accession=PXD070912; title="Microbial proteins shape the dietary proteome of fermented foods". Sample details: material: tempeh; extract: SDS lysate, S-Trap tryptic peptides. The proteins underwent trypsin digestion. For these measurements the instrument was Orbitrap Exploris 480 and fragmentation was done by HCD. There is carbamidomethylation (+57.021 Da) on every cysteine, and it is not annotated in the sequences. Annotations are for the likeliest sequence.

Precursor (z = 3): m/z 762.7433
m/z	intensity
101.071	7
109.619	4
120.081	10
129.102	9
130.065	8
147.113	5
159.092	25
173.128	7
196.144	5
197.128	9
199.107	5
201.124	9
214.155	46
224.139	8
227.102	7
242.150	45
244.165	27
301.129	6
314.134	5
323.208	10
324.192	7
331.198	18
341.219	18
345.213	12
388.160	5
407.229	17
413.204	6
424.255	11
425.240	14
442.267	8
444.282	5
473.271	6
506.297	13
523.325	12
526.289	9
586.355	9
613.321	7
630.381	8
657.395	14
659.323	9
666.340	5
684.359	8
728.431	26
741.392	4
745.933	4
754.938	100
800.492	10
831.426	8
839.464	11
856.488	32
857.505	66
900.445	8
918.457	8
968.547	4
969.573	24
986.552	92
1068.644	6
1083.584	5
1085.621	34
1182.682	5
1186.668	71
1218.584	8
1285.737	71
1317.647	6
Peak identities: 856.488: y8, 244.165: y2, 728.431: y7, 159.092: imm W, 969.573: y9, 341.219: internal VLQ, 657.395: y6, 345.213: y3, 839.464: y8-NH3, 120.081: imm F, 586.355: y5, 129.102: y1-H2O, 526.289: b5, 918.457: b9, 900.445: b9-H2O, 1218.584: b11, 684.359: b7, 831.426: b8, 101.071: imm Q, 613.321: b6, 227.102: b2, 1317.647: b12, 413.204: b4, 473.271: y4, 1068.644: y10, 199.107: a2, 147.113: y1, 1182.682: y11, 314.134: b3, 666.340: b7-H2O, 388.160: internal SWN
Shortlist:
1. PESVLSAFSWNVLQAALQTPK: 99%
Modified residues: none | Molecular formula: C105H164N26O31 | Backbone bonds with an ion: 19 of 20